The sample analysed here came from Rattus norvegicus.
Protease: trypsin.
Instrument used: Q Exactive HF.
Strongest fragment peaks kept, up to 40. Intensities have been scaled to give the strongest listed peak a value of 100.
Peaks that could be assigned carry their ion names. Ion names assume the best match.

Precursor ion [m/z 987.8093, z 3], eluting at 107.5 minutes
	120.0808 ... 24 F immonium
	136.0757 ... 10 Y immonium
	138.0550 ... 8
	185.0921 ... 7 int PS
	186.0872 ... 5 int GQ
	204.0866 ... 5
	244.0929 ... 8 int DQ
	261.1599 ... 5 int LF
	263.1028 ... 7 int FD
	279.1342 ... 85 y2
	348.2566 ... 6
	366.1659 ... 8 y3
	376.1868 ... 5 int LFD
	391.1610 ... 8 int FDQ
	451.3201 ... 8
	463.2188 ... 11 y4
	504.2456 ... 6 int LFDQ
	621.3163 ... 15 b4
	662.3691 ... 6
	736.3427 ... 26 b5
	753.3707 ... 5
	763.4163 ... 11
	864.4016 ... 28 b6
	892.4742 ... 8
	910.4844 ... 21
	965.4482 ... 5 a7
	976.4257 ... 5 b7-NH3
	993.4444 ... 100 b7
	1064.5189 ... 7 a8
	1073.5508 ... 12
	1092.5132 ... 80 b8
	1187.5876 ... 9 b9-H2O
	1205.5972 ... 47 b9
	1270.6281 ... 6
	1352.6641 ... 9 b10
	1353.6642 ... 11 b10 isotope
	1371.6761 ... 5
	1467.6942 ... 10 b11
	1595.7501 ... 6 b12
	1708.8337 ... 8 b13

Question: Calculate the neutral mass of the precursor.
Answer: That works out to 2960.406 Da: (m/z − 1.00728) × 3.

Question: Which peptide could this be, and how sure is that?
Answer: (tmtpro)-GSGDDQEVLFDQILMGQVDFPSPY - 0.99